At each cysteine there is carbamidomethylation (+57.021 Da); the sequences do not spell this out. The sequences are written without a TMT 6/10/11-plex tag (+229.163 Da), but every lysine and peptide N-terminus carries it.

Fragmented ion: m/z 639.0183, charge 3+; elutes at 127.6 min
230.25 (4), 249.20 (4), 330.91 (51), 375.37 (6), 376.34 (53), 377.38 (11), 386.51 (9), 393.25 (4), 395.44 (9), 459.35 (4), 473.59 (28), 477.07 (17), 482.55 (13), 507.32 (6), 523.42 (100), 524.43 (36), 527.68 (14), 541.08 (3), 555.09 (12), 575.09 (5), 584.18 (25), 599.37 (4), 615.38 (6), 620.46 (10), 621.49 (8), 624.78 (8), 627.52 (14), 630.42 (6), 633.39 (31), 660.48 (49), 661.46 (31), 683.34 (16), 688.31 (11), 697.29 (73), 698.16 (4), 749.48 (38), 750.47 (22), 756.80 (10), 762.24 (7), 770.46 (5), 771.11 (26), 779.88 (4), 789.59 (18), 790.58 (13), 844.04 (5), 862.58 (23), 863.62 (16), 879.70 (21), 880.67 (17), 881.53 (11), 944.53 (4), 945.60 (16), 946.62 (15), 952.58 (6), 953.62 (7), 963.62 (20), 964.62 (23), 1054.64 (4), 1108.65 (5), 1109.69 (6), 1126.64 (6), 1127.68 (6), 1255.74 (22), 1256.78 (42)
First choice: YNLELTYEHFK
How sure: 99%
PTMs: only the fixed ones | Elemental formula: C85[13C]8H137N17[15N]2O24 | Precursor error: +2.0 ppm | Share of listed intensity explained: 68% | Backbone bonds with an ion: 10 of 10 | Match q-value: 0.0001 | Organism: Homo sapiens | Observed mass: 1914.033 Da | Residues whose order the peaks leave open: none
Assigned peaks:
230.25 4 none
249.20 4 none
330.91 51 y3 2+
375.37 6 none
376.34 53 y1
377.38 11 y1 M+1
386.51 9 none
393.25 4 b1
395.44 9 y4 2+
459.35 4 none
473.59 28 b6-H2O 2+
477.07 17 y5 2+
482.55 13 b6 2+
507.32 6 b2
523.42 100 y2
524.43 36 y2 M+1
527.68 14 y6 2+
541.08 3 none
555.09 12 b7-H2O 2+
575.09 5 y7-H2O 2+
584.18 25 y7 2+
599.37 4 none
615.38 6 none
620.46 10 b3
621.49 8 none
624.78 8 none
627.52 14 none
630.42 6 none
633.39 31 prec-H2O 3+
660.48 49 y3
661.46 31 none
683.34 16 none
688.31 11 none
697.29 73 b9 2+
698.16 4 none
749.48 38 b4
750.47 22 b4 M+1
756.80 10 none
762.24 7 none
770.46 5 b10 2+
771.11 26 none
779.88 4 none
789.59 18 y4
790.58 13 none
844.04 5 none
862.58 23 b5
863.62 16 b5 M+1
879.70 21 none
880.67 17 none
881.53 11 none
944.53 4 none
945.60 16 b6-H2O
946.62 15 none
952.58 6 y5
953.62 7 none
963.62 20 b6
964.62 23 none
1054.64 4 none
1108.65 5 b7-H2O
1109.69 6 b7-NH3
1126.64 6 b7
1127.68 6 none
1255.74 22 b8
1256.78 42 none

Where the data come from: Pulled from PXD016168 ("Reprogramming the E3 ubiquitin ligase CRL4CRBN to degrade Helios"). Source organism: Homo sapiens. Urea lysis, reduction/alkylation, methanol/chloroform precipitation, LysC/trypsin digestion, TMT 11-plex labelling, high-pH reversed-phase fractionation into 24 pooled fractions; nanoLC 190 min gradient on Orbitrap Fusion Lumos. The sample: run type: fraction series; strain: Jurkat; material: cells; health: T-cell acute lymphoblastic leukemia cell line; time: 4 hours; tmt channels: vehicle (DMSO) x3, ALV1 1 µM, ALV2 1 µM; fraction: 17. The proteins were cleaved with trypsin. MS2 spectra: CID, acquired on Orbitrap Fusion Lumos. Fragment masses are of low resolution, good to about 0.5 m/z.